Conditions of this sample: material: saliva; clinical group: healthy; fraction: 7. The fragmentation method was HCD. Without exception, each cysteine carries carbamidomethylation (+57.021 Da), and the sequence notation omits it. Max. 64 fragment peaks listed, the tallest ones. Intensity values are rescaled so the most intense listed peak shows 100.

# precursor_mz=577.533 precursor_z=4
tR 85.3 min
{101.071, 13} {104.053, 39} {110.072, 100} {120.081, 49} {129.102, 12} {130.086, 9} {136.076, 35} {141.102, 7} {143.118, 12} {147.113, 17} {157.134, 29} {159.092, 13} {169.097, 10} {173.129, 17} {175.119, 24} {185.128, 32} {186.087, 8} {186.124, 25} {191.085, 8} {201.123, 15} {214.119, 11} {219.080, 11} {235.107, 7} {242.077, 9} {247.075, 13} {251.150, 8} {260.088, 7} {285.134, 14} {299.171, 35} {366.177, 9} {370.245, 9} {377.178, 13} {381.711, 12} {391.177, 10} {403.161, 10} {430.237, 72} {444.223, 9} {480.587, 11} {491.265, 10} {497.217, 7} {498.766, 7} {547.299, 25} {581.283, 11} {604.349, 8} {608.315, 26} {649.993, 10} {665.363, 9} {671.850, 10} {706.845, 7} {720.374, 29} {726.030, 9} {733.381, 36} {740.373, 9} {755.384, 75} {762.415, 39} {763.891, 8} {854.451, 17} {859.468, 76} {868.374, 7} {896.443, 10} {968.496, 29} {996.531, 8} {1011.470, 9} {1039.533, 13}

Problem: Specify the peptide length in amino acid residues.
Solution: 19 residues in total.

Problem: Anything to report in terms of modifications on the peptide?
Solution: No modifications to list.

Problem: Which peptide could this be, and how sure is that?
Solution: MDIHFHSPAFQHPPTEFIR (99%)

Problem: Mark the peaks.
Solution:
- imm(Q), 101.071
- imm(M), 104.053
- imm(H), 110.072
- imm(F), 120.081
- internal PA-CO, 141.102
- internal PA, 169.097
- y1, 175.119
- a2, 219.080
- b2, 247.075
- internal IH, 251.150
- internal HF, 285.134
- internal DIH, 366.177
- y6++, 381.711
- b6++, 391.177
- y7++, 430.237
- internal PAFQ, 444.223
- y12+++, 480.587
- b4, 497.217
- y8++, 498.766
- internal PAFQH, 581.283
- y16+++, 649.993
- y5, 665.363
- y11++, 671.850
- y12++, 720.374
- y18+++, 726.030
- y13-NH3++, 755.384
- y6, 762.415
- y13++, 763.891
- y7, 859.468
- b7, 868.374
- y8, 996.531

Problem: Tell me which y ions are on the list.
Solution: y1, y5, y6, y7, y8, y11, y12, y13, y16 and y18.

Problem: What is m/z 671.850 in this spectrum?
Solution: Assignment for m/z 671.850: y11++, i.e. the last 11 residues (AFQHPPTEFIR), charge 2+.

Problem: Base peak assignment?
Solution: m/z: 110.072 | Ion: imm(H) | Description: the immonium ion of histidine